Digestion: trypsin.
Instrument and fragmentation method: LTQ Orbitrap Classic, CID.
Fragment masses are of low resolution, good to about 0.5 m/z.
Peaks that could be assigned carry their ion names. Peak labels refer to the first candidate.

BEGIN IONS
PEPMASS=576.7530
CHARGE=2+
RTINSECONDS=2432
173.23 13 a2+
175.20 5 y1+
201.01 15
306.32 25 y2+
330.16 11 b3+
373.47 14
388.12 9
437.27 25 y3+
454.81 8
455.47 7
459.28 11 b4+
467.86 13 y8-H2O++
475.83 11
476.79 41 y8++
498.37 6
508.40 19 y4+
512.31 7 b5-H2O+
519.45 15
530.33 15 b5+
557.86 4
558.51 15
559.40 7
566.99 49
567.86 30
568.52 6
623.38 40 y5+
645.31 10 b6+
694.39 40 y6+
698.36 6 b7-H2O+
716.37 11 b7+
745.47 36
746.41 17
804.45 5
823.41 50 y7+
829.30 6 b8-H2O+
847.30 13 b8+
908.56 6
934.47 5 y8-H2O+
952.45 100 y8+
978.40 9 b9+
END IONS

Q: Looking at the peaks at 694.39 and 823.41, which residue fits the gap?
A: For a gap of 129.02, the match is glutamate (E), with residue mass 129.04.

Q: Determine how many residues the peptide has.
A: The peptide is 10 residues long.

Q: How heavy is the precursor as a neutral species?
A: 1151.491 Da, i.e. (m/z − 1.00728) × 2.

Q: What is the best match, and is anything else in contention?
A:
1. SIEEADAMMR: 0.99

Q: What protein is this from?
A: Cell division protein (BatF92_04180, A0A0N7I9H5), residues 118 to 127.

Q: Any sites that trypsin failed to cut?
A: It has none.

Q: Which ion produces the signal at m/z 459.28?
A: The ion b4+ gives the peak at m/z 459.28; it corresponds to the first 4 residues (SIEE), charge 1+.